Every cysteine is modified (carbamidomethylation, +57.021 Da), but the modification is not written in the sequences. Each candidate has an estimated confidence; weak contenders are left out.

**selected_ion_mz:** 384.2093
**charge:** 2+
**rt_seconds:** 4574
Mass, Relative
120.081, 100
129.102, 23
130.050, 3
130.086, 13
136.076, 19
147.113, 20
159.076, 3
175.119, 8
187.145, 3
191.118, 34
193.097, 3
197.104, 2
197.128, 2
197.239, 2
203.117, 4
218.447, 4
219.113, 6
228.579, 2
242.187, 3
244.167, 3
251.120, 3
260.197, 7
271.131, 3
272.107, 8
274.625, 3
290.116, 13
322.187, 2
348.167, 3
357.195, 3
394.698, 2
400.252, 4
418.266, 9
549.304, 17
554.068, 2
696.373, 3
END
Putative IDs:
- AFMGTLK 0.98
Theoretical neutral mass: 766.4047 Da; Bond coverage: 5 of 6; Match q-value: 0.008
Fragment assignments: 147.11: y1, 260.20: y2, 418.27: y4, 549.30: y5, 696.37: y6, 219.11: b2, 129.10: y1-H2O, 130.09: y1-NH3, 242.19: y2-H2O, 400.25: y4-H2O, 191.12: a2, 159.08: internal GT, 272.11: internal MGT-H2O, 290.12: internal MGT, 120.08: F immonium

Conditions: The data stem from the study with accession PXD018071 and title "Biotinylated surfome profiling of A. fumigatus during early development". The material is from Aspergillus fumigatus CEA10. Experimental condition: strain: CEA10; extract: SDS buffer extract. Protease: trypsin. Measured on Q Exactive HF.